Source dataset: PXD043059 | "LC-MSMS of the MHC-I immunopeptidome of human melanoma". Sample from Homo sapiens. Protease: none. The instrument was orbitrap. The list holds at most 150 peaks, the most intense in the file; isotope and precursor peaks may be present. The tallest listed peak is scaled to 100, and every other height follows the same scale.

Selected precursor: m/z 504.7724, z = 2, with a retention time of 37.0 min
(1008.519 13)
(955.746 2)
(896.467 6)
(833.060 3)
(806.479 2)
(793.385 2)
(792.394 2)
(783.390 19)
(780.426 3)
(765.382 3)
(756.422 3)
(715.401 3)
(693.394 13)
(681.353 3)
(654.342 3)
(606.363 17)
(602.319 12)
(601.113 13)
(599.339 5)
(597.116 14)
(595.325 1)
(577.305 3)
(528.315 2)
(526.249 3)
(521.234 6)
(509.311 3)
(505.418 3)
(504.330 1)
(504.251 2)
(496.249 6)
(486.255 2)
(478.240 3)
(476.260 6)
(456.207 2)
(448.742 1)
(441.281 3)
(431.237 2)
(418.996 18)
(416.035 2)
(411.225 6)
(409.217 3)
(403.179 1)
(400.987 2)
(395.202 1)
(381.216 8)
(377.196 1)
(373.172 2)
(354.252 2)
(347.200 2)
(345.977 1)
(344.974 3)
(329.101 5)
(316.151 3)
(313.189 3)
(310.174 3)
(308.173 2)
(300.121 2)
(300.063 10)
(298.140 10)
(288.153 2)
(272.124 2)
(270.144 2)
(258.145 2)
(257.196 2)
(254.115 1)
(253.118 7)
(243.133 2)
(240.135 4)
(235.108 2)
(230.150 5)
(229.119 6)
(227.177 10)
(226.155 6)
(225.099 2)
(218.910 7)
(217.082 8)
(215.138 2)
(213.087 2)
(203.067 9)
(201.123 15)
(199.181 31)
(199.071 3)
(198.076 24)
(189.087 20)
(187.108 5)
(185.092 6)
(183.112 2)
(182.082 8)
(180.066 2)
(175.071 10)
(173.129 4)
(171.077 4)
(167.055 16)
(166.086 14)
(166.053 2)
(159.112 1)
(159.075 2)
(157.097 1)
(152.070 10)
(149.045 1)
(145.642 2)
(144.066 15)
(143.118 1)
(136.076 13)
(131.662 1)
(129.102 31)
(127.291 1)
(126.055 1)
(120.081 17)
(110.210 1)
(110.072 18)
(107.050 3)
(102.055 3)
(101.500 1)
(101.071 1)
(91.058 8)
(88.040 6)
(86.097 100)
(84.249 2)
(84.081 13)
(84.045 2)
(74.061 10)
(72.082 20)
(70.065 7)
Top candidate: DSISPKKSF
Estimated probability: 99%
Lower-ranked matches: none
Monoisotopic mass: 1007.5288 Da | Explained intensity: 31% | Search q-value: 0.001 | From protein: Zinc finger protein 800 (ZNF800, Q2TB10) | Protein positions: 333-341 | Order taken from the database: D1-S2
Fragment assignments: 70.065 immonium P, 84.081 immonium K-NH3, 86.097 immonium L/I, 88.040 a1, 120.081 immonium F, 166.086 y1, 175.071 a2, 203.067 b2, 235.108 y2-H2O, 253.118 y2, 288.153 a3, 298.140 b3-H2O, 313.189 internal SPK, 316.151 b3, 347.200 y6 2+, 354.252 internal PKK, 381.216 y3, 403.179 b4, 441.281 internal SPKK, 509.311 y4, 606.363 y5, 693.394 y6, 756.422 b7, 806.479 y7